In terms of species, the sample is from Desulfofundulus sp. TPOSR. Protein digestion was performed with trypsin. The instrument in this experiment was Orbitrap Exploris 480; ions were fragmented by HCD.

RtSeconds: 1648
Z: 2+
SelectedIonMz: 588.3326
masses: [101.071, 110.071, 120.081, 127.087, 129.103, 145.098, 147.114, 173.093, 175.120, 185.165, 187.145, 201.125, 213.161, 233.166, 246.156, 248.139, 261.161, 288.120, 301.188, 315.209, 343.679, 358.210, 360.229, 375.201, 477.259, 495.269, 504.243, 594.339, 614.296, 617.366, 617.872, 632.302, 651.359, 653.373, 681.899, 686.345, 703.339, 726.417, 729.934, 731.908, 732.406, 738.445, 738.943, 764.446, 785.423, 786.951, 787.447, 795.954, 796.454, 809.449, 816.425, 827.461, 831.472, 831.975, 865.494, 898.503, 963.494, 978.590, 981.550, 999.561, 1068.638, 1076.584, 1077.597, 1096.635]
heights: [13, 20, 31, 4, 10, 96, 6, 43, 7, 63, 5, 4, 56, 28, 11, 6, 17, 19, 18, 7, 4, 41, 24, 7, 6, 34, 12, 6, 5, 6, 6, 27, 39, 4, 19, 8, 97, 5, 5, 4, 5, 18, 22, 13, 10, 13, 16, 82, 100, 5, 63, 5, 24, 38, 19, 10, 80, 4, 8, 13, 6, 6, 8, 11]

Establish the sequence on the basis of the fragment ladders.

The neutral mass of the precursor (m/z 588.3326, 2+) is 1174.651 Da.

The y-ion series, read from the C-terminus, with a start of 19.018 (water plus a proton):
y1 175.120: +156.102 = R
y2 246.156: +71.036 = A
y3 375.201: +129.045 = E
y4 504.243: +129.042 = E
y5 632.302: +128.059 = Q
y6 703.339: +71.037 = A
y7 816.425: +113.086 = L/I
y8 963.494: +147.069 = F
y9 1076.584: +113.090 = L/I
Difference between MH+ and the last y ion: 99.07 = V

In the b series, reading runs from the N-terminus and begins at a proton (1.007):
b2 213.161: +212.154 = maybe L/I + V; order not shown
b3 360.229: +147.068 = F

The peptide that matches is VLFLAQEEAR, with a calculated mass of 1174.635 Da. The masses do not tell L from I, so that choice is not read from the ladders.

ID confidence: probable
Labelled peaks:
703.339 → y(6)
963.494 → y(8)
816.425 → y(7)
185.165 → a(2)
213.161 → b(2)
120.081 → F immonium
632.302 → y(5)
360.229 → b(3)
101.071 → Q immonium
504.243 → y(4)
246.156 → y(2)
1077.597 → y(9) iso1
175.120 → y(1)
375.201 → y(3)
1076.584 → y(9)
614.296 → y(5)-H2O
Likely co-fragmented peptide: TADIERVLTIGVHGPGK, charge 3, m/z 588.33; its peaks: y(1) 147.114, b(2) 173.093, b(3) 288.120, y(3) 301.188, y(4) 358.210, y(5) 495.269, y(6) 594.339, y(7) 651.359, b(6) 686.345, y(8) 764.446, b(7) 785.423, y(9) 865.494, b(8) 898.503